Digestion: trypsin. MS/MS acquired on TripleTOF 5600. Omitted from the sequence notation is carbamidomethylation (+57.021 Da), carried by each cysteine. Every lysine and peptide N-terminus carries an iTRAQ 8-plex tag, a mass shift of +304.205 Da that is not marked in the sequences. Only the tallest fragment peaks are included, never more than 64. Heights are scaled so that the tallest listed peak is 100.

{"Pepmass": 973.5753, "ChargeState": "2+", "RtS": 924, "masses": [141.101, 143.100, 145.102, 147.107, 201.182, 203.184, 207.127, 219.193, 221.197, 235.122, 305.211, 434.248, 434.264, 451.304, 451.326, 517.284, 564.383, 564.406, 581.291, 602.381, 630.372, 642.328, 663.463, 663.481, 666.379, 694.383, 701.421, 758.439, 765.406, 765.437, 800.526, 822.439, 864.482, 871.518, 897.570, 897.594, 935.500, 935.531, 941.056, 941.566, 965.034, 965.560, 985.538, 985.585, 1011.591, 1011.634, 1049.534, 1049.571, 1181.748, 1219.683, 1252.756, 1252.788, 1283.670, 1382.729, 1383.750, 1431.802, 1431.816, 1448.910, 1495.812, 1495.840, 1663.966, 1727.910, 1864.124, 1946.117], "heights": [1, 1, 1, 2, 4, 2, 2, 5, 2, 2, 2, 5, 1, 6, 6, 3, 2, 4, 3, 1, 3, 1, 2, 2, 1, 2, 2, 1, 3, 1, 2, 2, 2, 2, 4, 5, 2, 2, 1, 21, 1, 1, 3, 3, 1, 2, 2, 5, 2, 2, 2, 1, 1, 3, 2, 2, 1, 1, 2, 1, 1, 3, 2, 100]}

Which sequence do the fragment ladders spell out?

The 2+ precursor at m/z 973.5753 corresponds to a neutral mass of 1945.136 Da.

From a start of water plus a proton (19.018), the y ions read from the C-terminal end:
y1 451.326: +432.308 = K(+304.21)
y2 564.406: +113.080 = L/I
y3 663.463: +99.057 = V
y4 800.526: +137.063 = H
y5 897.594: +97.068 = P
y6 1011.634: +114.040 = N
y8 1181.748: +170.114 = perhaps A + V, or G + L/I (order unknown)
Last y -> MH+ (whole peptide): 764.40 = a gap, not read here

b series, N-terminal residue first, counted from a proton (1.007):
b1 434.248: +433.241 = E with the terminal +304.21
b2 581.291: +147.043 = M(+15.99)
b3 694.383: +113.092 = L/I
b4 765.406: +71.023 = A
b5 822.439: +57.033 = G
b6 935.531: +113.092 = L/I
b7 1049.571: +114.040 = N
b9 1283.670: +234.099 = perhaps A + Y, or F + S, or H + P (order unknown)
b10 1382.729: +99.059 = V
b11 1495.812: +113.083 = L/I
What is left from the last b ion to MH+ less water: 432.32 = K(+304.21)

The sequence assigned to this spectrum is EM[Oxidation]IAGLNPHVIK, and its computed mass is 1945.128 Da. Note that the steps do not separate L from I.

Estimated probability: 99%
Assignments:
- y1, 451.326
- y2, 564.406
- y3, 663.463
- y4, 800.526
- y5, 897.594
- y6, 1011.634
- y8, 1181.748
- y9, 1252.756
- b1, 434.248
- b2, 581.291
- b3, 694.383
- b4, 765.406
- b5, 822.439
- b6, 935.531
- b7, 1049.571
- b9, 1283.670
- b9 2+, 642.328
- b10, 1382.729
- b11, 1495.812
- y11-NH3, 1495.840
- b5-CH4SO, 758.439
- b6-CH4SO, 871.518
- a3, 666.379
- prec-CH4SO 2+, 941.566
- intact tag, 305.211